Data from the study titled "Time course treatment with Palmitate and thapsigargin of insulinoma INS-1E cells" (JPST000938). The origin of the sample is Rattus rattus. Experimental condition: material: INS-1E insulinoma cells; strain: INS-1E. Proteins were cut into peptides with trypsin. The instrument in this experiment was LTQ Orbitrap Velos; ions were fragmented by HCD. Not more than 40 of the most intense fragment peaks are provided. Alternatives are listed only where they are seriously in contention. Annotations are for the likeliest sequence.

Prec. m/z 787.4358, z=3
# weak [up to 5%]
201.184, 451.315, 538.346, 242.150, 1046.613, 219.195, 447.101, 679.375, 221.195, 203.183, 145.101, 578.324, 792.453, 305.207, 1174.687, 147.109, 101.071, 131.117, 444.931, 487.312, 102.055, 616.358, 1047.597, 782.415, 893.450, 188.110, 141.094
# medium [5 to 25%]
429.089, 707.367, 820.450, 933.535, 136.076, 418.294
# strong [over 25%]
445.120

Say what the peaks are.
y1 451.315; y2 538.346; y4 782.415; b1 418.294; b2 578.324; b3 707.367; b4 820.450; b5 933.535; b6 1046.613; y5-NH3 893.450; a3 679.375; a4 792.453; imm Q 101.071; imm E 102.055; imm Y 136.076; whole tag 305.207

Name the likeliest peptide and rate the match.
1) (+304.21)-IC(+57.02)EILLQYLQDESK(+304.21) (secure, 99%)